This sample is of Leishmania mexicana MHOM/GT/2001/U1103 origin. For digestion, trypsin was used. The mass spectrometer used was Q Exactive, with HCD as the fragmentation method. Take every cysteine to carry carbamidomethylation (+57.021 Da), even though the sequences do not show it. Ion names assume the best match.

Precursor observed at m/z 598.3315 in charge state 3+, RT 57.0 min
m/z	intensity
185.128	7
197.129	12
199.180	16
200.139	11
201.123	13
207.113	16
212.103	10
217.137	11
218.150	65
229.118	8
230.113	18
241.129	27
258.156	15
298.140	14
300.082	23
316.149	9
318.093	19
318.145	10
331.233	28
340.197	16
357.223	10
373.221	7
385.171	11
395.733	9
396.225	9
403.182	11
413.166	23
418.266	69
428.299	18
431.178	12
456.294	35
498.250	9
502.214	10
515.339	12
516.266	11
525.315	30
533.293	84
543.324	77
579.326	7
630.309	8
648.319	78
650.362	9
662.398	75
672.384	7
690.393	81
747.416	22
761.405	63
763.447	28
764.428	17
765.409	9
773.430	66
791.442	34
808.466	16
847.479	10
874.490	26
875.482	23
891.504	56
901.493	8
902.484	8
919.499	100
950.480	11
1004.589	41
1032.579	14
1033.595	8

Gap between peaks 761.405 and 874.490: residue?
The match is leucine or isoleucine (L/I): gap 113.085, residue mass 113.084.

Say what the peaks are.
218.15: y2 +AK, 331.23: y3 +I, 418.27: y4 +S, 533.29: y5 +N(+0.98), 648.32: y6 +D, 761.41: y7 +I, 874.49: y8 +L, 258.16: b2 +TR, 357.22: b3 +V, 456.29: b4 +V, 543.32: b5 +S, 690.39: b6 +F, 791.44: b7 +T, 396.23: b7++, 919.50: b8 +Q, 1032.58: b9 +L, 200.14: y2-H2O, 201.12: y2-NH3, 516.27: y5-NH3, 630.31: y6-H2O, 316.15: y6-NH3++, 241.13: b2-NH3, 340.20: b3-NH3, 525.32: b5-H2O, 672.38: b6-H2O, 773.43: b7-H2O, 901.49: b8-H2O, 428.30: a4, 662.40: a6, 763.45: a7, 891.50: a8, 1004.59: a9, 185.13: int(IA), 212.10: int(TQ-H2O), 229.12: int(ID), 230.11: int(TQ), 300.08: int(DN(+0.98)S-H2O), 318.09: int(DN(+0.98)S), 431.18: int(IDN(+0.98)S)

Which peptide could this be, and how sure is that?
  TRVVSFTQLIDN(+0.98)SIAK (very high)

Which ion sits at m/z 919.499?
The signal at m/z 919.499 is annotated b8: the first 8 residues (TRVVSFTQ), charge 1+.